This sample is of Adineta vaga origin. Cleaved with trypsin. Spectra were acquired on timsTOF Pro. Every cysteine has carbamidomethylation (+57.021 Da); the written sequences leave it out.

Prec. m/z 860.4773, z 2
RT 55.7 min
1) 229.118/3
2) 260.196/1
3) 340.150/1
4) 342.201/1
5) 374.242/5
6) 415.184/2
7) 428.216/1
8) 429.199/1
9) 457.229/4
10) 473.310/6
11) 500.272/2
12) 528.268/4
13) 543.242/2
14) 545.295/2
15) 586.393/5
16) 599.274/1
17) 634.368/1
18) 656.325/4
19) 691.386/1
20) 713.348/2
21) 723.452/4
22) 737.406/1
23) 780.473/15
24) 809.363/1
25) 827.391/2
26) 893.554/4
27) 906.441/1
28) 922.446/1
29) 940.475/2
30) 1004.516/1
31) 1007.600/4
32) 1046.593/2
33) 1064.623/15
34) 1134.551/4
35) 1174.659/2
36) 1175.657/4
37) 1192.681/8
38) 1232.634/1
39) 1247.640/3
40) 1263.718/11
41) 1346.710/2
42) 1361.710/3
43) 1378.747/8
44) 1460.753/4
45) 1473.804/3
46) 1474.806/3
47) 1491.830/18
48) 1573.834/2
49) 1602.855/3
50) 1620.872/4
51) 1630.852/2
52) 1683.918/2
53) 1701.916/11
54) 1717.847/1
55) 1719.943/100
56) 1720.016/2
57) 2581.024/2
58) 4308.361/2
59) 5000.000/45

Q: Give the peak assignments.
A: y2 +IK at 260.196, y3 +N at 374.242, y4 +V at 473.310, y5 +I at 586.393, y6 +H at 723.452, y7 +G at 780.473, y8 +L at 893.554, y9 +N at 1007.600, y10 +G at 1064.623, y11 +Q at 1192.681, y12 +A at 1263.718, y13 +D at 1378.747, y14 +I at 1491.830, y15 +E at 1620.872, b2 +VE at 229.118, b3 +I at 342.201, b4 +D at 457.229, b5 +A at 528.268, b6 +Q at 656.325, b7 +G at 713.348, b8 +N at 827.391, b9 +L at 940.475, b11 +GH at 1134.551, b12 +I at 1247.640, b13 +V at 1346.710, b14 +N at 1460.753, b15 +I at 1573.834, y11-17 at 1175.657, y13-17 at 1361.710, y14-17 at 1474.806, y14-18(2+) at 737.406, y15-18 at 1602.855, a5 at 500.272, prec at 1719.943, internal IDAQ at 428.216, internal EIDA at 429.199

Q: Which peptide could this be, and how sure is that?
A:
1. VEIDAQGNLGHIVNIK [0.99]